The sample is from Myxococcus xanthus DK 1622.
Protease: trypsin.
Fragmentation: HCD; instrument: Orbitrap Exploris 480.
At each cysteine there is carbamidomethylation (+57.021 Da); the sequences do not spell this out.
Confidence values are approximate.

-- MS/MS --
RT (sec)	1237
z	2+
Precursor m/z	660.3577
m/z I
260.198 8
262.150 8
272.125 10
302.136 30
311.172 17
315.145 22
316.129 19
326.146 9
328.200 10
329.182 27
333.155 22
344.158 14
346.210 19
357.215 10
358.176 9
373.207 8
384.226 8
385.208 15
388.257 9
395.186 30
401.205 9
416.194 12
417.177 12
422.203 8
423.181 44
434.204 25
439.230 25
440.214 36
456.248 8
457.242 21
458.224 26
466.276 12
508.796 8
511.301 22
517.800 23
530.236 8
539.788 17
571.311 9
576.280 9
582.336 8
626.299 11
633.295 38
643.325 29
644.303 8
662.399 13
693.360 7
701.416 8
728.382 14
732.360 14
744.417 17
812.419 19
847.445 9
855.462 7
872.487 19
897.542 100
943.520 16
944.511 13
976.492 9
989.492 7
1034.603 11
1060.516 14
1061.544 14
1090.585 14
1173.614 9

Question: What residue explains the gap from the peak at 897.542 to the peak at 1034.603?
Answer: The distance between the peaks is 137.061, which fits the residue mass of histidine (H), 137.059.

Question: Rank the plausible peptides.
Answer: GPMHPVALEGALK
P(correct): 99%

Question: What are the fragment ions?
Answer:
260.20 → y2
388.26 → y4
395.19 → a4
423.18 → b4
508.80 → y10-18^2
517.80 → y10^2
701.42 → y7
897.54 → y9
989.49 → b10
1034.60 → y10
1060.52 → b11
1173.61 → b12